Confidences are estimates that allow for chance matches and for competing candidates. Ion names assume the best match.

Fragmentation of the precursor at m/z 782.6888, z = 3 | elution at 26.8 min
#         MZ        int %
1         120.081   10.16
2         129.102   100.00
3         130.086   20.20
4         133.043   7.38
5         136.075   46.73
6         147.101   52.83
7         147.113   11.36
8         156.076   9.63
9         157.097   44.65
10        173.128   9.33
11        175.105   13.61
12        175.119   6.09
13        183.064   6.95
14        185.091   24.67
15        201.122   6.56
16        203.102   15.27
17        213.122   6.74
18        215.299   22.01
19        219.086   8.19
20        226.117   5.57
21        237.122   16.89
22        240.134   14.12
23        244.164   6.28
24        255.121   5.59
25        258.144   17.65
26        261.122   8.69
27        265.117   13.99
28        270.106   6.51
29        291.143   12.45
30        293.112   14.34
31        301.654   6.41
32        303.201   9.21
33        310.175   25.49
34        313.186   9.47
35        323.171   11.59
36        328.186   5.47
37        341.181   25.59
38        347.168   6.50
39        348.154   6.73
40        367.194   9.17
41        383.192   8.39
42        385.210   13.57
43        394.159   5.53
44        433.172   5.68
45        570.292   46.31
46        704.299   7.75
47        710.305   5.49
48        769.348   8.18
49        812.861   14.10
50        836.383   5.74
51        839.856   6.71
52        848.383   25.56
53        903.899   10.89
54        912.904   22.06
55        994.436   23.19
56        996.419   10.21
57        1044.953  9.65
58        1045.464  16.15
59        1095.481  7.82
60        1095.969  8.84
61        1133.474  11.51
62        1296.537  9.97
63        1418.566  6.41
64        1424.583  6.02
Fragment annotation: y1 (147.11), y2 (310.18), y3^2+ (237.12), y4 (570.29), y6 (836.38), y7 (996.42), y8 (1133.47), y9 (1296.54), y10 (1424.58), y11^2+ (769.35), y12^2+ (812.86), y13^2+ (848.38), y14^2+ (912.90), y15^2+ (994.44), y16^2+ (1044.95), y17^2+ (1095.48), b2 (157.10), b3 (258.14), y1-NH3 (130.09), y10-NH3^2+ (704.30), y13-NH3^2+ (839.86), y14-H2O^2+ (903.90), b3-H2O (240.13), b4-H2O (341.18), a2 (129.10), VT-CO internal (173.13), TT-H2O internal (185.09), VT internal (201.12), TT internal (203.10), PY internal (261.12), TY internal (265.12), YE internal (293.11), TYE internal (394.16), imm C(cam) (133.04), imm Y (136.08)
Leading candidate: GVTTYEASIQYHC(+57.02)HEPYYK - 0.99
Modifications: carbamidomethylation on C13
Error: +1.0 ppm
Cleavages seen: 16 of 18
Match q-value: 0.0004
Neutral mass: 2345.045 Da

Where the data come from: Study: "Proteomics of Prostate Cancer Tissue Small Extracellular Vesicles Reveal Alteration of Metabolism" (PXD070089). Origin (species): Mus musculus. Sample details: material: prostate tissue small extracellular vesicles; extract: ultracentrifugation with iodixanol density cushion. Proteins were digested with trypsin. Tandem mass spectra were obtained on Q Exactive HF by means of HCD fragmentation.